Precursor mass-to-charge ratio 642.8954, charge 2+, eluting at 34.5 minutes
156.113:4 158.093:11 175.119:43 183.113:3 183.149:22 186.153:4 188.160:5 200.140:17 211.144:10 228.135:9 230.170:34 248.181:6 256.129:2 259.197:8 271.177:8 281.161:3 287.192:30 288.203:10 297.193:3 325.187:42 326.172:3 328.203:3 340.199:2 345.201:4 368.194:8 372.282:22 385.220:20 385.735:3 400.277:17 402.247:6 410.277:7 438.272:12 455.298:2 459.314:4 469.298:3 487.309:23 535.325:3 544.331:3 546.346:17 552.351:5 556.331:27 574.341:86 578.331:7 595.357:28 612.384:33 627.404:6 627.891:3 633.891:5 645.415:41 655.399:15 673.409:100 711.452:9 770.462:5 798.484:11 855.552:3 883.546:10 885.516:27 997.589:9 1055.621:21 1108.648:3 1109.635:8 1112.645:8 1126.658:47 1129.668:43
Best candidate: (tmt)-GISSVPINLR
Probability: 0.99
Modified residues: a TMT 6/10/11-plex tag on the N-terminus
Formula: C54[13C]4H102N15[15N]O16
Mass error: -0.1 ppm
Backbone bonds with an ion: 9 of 9
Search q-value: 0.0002
Source protein: Dynamin-3 (Dnm3, Q08877)
Residues: 114-123
Protein's organism: Rattus norvegicus
Precursor neutral mass: 1283.776 Da
Assignments:
158.093  y1-NH3
175.119  y1
183.149  PI-CO internal
200.140  IN-CO internal
211.144  PI internal
228.135  IN internal
230.170  cleaved tag
259.197  a1
271.177  y2-NH3
287.192  b1
288.203  y2
325.187  PIN internal
372.282  a2
385.220  y3-NH3
400.277  b2
402.247  y3
438.272  PINL internal
459.314  a3
469.298  b3-H2O
487.309  b3
546.346  a4
556.331  b4-H2O
574.341  b4
595.357  y5-NH3
612.384  y5
633.891  precursor-H2O 2+
645.415  a5
655.399  b5-H2O
673.409  b5
711.452  y6
770.462  b6
798.484  y7
855.552  a7
883.546  b7
885.516  y8
997.589  b8

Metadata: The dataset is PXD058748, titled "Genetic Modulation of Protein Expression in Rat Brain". The sample was taken from Rattus norvegicus. Sample details: material: whole brain. Protease for the digest: trypsin. Peptides were fragmented with HCD and the spectra were recorded on Orbitrap Fusion.